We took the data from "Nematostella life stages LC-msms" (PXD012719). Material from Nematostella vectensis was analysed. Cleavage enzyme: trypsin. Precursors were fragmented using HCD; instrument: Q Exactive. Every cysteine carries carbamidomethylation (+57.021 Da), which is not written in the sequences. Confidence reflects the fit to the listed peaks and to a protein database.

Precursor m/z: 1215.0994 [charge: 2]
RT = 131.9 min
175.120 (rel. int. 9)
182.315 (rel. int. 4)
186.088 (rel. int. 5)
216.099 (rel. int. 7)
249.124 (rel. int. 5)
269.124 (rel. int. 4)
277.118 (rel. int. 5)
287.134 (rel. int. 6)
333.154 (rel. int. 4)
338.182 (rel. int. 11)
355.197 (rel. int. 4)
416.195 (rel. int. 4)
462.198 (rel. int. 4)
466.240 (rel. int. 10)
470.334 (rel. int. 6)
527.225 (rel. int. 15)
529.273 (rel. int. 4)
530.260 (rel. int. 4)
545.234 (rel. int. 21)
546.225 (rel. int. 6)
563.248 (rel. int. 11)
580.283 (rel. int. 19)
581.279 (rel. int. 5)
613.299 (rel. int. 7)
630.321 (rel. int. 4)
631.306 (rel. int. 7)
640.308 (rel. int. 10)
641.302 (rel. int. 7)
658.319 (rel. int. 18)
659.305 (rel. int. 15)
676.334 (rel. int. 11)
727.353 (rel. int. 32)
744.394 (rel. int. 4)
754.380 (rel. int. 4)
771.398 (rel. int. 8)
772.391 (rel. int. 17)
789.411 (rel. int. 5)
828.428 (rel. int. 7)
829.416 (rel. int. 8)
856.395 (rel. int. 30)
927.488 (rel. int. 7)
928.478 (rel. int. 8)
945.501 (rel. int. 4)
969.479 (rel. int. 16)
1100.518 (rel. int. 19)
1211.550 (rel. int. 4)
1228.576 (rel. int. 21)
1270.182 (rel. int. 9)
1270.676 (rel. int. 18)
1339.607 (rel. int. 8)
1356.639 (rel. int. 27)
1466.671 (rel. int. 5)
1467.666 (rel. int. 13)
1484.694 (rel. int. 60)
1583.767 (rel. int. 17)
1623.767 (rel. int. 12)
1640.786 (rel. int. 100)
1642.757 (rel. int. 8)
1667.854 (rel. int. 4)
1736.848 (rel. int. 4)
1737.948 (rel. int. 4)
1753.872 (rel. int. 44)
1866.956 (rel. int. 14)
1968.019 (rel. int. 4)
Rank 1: EFANTLLGVQQQMLEFNQYR (confidence 0.99)
Share of listed intensity explained: 83%
Bond coverage: 17 of 19
Measured neutral mass: 2428.184 Da
Order not shown by the fragments: E1-F2, A3-N4
Peaks accounted for: y13 (1640.786), y11 (1484.694), y14 (1753.872), y5 (727.353), y6 (856.395), y10 (1356.639), b5-H2O (545.234), y9 (1228.576), y4 (580.283), y8 (1100.518), b6-H2O (658.319), y12 (1583.767), b7-NH3 (772.391), y7 (969.479), b6-NH3 (659.305), y15 (1866.956), y11-NH3 (1467.666), y13-NH3 (1623.767), b6 (676.334), b5 (563.248), y2 (338.182), y3 (466.240), y1 (175.120), y10-NH3 (1339.607), b9-NH3 (928.478), b8-NH3 (829.416), b7-H2O (771.398), b8-H2O (828.428), b9-H2O (927.488), internal NT (216.099), internal ANT (287.134), b5-NH3 (546.225), y11-H2O (1466.671), a2 (249.124), b2 (277.118), b7 (789.411), internal AN (186.088), y9-NH3 (1211.550), y14-NH3 (1736.848), b4 (462.198), y16 (1968.019), internal ANT-H2O (269.124), b9 (945.501), internal FAN (333.154)